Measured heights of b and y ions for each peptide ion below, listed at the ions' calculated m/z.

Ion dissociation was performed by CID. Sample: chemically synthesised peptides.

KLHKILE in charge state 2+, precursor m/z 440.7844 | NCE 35
148.060[12.5] = y1+, 242.186[12.5] = b2+, 261.145[22.7] = y2+, 310.716[3.4] = b5++, 320.195[9.1] = y5++, 367.258[100.0] = b6++
374.229[3.4] = y3+, 376.737[17.0] = y6++, 379.245[18.2] = b3+, 502.324[18.2] = y4+, 507.340[8.0] = b4+, 620.424[23.9] = b5+
639.382[58.0] = y5+, 733.508[17.0] = b6+, 752.466[40.9] = y6+

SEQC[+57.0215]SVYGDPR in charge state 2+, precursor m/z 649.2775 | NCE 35
217.082[3.0] = b2+, 272.172[100.0] = y2+, 345.140[4.0] = b3+, 387.199[6.0] = y3+, 444.220[27.0] = y4+, 505.171[10.0] = b4+
541.240[43.0] = y9++, 592.203[4.0] = b5+, 605.761[1.0] = y10++, 607.283[70.0] = y5+, 691.272[27.0] = b6+, 706.352[11.0] = y6+
793.384[22.0] = y7+, 854.335[26.0] = b7+, 911.356[9.0] = b8+, 953.415[26.0] = y8+, 1026.383[83.0] = b9+, 1081.473[6.0] = y9+

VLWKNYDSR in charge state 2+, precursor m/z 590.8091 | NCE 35
175.119[2.0] = y1+, 213.160[4.0] = b2+, 262.151[97.0] = y2+, 270.624[3.0] = y4++, 377.178[3.0] = y3+, 391.693[4.0] = y6++
399.239[6.0] = b3+, 484.733[67.0] = y7++, 527.334[4.0] = b4+, 540.241[9.0] = y4+, 541.275[15.0] = y8++, 641.377[4.0] = b5+
654.284[58.0] = y5+, 782.379[31.0] = y6+, 804.440[2.0] = b6+, 919.467[100.0] = b7+, 968.458[26.0] = y7+, 1006.499[1.0] = b8+

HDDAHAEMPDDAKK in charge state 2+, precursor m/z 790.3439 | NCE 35
253.093[15.0] = b2+, 275.208[5.0] = y2+, 346.245[21.0] = y3+, 368.120[19.0] = b3+, 439.157[16.0] = b4+, 454.172[3.0] = b8++
461.272[34.0] = y4+, 502.698[32.0] = b9++, 502.740[5.0] = y9++, 560.212[2.0] = b10++, 571.269[5.0] = y10++, 576.216[46.0] = b5+
606.788[2.0] = y11++, 617.725[17.0] = b11++, 647.253[45.0] = b6+, 653.244[36.0] = b12++, 664.301[11.0] = y12++, 673.352[73.0] = y6+
717.291[100.0] = b13++, 721.814[21.0] = y13++, 776.296[65.0] = b7+, 804.392[34.0] = y7+, 907.336[95.0] = b8+, 933.435[30.0] = y8+
1004.389[55.0] = b9+, 1119.416[48.0] = b10+, 1141.531[35.0] = y10+, 1212.568[28.0] = y11+, 1234.443[78.0] = b11+, 1305.480[36.0] = b12+
1327.595[41.0] = y12+, 1433.575[19.0] = b13+, 1442.622[3.0] = y13+

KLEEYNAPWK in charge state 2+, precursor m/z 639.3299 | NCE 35
242.186[13.0] = b2+, 333.192[8.0] = y2+, 371.229[9.0] = b3+, 389.193[10.0] = b6++, 430.245[47.0] = y3+, 454.219[3.0] = y7++
500.271[11.0] = b4+, 501.282[21.0] = y4+, 518.740[4.0] = y8++, 566.277[2.0] = b9++, 575.282[18.0] = y9++, 615.325[18.0] = y5+
663.335[4.0] = b5+, 777.378[8.0] = b6+, 778.388[46.0] = y6+, 848.415[54.0] = b7+, 907.431[49.0] = y7+, 945.468[9.0] = b8+
1036.473[100.0] = y8+, 1131.547[29.0] = b9+, 1149.557[91.0] = y9+

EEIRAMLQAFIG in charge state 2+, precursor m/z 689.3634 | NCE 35
336.192[2.0] = y3+, 407.229[2.0] = y4+, 521.771[17.0] = b9++, 535.287[2.0] = y5+, 595.305[44.0] = b10++, 648.372[2.0] = y6+
651.847[100.0] = b11++, 730.355[2.0] = b6+, 843.439[4.0] = b7+, 971.498[6.0] = b8+, 1042.535[10.0] = b9+, 1189.603[15.0] = b10+

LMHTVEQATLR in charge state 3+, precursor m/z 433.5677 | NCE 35
175.119[10.1] = y1+, 195.129[4.3] = y3++, 230.648[4.3] = y4++, 245.132[2.9] = b2+, 288.203[21.7] = y2+, 291.657[5.8] = b5++
294.677[18.8] = y5++, 356.178[47.8] = b6++, 359.198[10.1] = y6++, 382.191[5.8] = b3+, 389.251[85.5] = y3+, 408.732[2.9] = y7++
420.208[84.1] = b7++, 455.726[42.0] = b8++, 459.256[1.4] = y8++, 460.288[100.0] = y4+, 483.238[4.3] = b4+, 506.250[8.7] = b9++
527.786[4.3] = y9++, 562.792[2.9] = b10++, 582.307[14.5] = b5+, 588.346[36.2] = y5+, 593.306[10.1] = y10++, 711.349[29.0] = b6+
717.389[4.3] = y6+, 839.408[7.2] = b7+

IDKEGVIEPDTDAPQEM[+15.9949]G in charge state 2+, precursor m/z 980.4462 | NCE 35
352.117[2.0] = y3+, 486.256[3.0] = b4+, 543.277[2.0] = b5+, 577.229[39.0] = y5+, 642.346[11.0] = b6+, 648.266[15.0] = y6+
656.817[6.0] = b12++, 755.430[36.0] = b7+, 763.293[2.0] = y7+, 864.340[5.0] = y8+, 866.391[16.0] = y16++, 869.413[5.0] = b16++
884.472[82.0] = b8+, 942.930[10.0] = b17++, 1076.420[100.0] = y10+, 1096.552[9.0] = b10+, 1197.600[4.0] = b11+, 1205.463[35.0] = y11+
1312.627[15.0] = b12+, 1318.547[13.0] = y12+, 1383.664[28.0] = b13+, 1417.615[1.0] = y13+, 1474.637[2.0] = y14+, 1603.679[1.0] = y15+
1608.775[3.0] = b15+, 1737.818[2.0] = b16+

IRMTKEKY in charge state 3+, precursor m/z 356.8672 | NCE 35
135.600[75.6] = b2++, 182.081[21.9] = y1+, 270.192[9.8] = b2+, 284.160[7.3] = y4++, 310.176[7.3] = y2+, 315.691[4.9] = b5++
334.684[4.9] = y5++, 380.213[12.2] = b6++, 400.205[4.9] = y6++, 401.233[7.3] = b3+, 439.219[21.9] = y3+, 444.260[100.0] = b7++
478.255[14.6] = y7++, 502.281[21.9] = b4+, 567.314[7.3] = y4+, 630.376[7.3] = b5+, 759.418[7.3] = b6+